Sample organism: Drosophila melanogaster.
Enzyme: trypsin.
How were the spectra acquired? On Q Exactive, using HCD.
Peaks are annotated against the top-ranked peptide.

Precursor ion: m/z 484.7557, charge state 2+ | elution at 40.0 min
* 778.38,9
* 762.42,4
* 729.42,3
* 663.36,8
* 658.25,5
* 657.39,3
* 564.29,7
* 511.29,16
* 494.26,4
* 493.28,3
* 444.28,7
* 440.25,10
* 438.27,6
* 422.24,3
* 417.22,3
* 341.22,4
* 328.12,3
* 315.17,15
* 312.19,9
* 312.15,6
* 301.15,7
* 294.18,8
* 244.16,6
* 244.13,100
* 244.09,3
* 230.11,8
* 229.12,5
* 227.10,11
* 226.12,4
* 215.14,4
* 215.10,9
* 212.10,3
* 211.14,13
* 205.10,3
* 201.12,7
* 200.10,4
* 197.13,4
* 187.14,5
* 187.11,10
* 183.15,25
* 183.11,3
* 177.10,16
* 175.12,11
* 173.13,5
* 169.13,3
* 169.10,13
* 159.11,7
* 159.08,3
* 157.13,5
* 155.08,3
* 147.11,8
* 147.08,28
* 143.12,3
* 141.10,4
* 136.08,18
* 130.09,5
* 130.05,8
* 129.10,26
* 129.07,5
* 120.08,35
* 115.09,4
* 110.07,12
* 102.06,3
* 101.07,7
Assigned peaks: [(147.08, "y1"), (244.13, "y2"), (315.17, "y3"), (215.10, "b2"), (312.15, "b3"), (129.07, "y1-H2O"), (130.05, "y1-NH3"), (226.12, "y2-H2O"), (227.10, "y2-NH3"), (187.11, "a2"), (294.18, "int PIT-H2O"), (301.15, "int TQA"), (312.19, "int PIT"), (440.25, "int PITQ"), (511.29, "int PITQA"), (101.07, "imm Q")]
Peptide: VDPITQAPQ
Match confidence: confident, 98%
Formula: C42H69N11O15
Mass error: -0.6 ppm
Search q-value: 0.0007
Organism: Drosophila melanogaster
Neutral mass: 967.497 Da
Order not shown by the fragments: V1-D2, I4-Q6